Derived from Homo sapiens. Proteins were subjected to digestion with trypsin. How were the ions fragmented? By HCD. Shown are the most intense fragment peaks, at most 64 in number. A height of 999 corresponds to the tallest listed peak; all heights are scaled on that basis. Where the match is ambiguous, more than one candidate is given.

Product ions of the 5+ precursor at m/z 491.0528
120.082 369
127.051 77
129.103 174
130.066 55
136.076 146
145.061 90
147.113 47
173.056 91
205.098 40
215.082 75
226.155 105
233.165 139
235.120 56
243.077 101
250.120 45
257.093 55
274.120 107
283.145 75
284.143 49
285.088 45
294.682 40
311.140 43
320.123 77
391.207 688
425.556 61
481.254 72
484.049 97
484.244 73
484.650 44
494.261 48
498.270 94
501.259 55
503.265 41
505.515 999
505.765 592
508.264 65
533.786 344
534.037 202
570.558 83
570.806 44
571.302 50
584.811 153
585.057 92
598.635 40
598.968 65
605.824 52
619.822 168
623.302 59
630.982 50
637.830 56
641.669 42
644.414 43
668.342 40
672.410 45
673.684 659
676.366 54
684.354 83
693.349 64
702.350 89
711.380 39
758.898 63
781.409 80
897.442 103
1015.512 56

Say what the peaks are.
- 120.08: imm(F)
- 129.10: y1-H2O
- 136.08: imm(Y)
- 145.06: a2
- 147.11: y1
- 173.06: b2
- 320.12: b3
- 391.21: y6++
- 425.56: y10+++
- 481.25: y4-NH3
- 498.27: y4
- 503.27: internal PKNY
- 508.26: y8++
- 598.64: y14+++
- 598.97: y14+++ 13C
- 637.83: y10++
- 673.68: y16+++
- 684.35: y5
- 693.35: y11-H2O++
- 702.35: y11++
- 711.38: y17+++
- 758.90: y12++
- 781.41: y6
- 897.44: y14++
- 1015.51: y8

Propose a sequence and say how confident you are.
DGFIPKNYIEMKPHPWFFGK, 0.99

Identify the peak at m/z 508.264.
It is y8++ at m/z 508.264: the last 8 residues (PHPWFFGK), charge 2+.

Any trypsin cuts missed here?
The enzyme failed to cut after K6, giving a count of 1.

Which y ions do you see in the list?
y1, y4, y5, y6, y8, y10, y11, y12, y14, y16 and y17.

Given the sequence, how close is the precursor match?
m/z calculated: 491.0522. Resulting error: +1.3 ppm.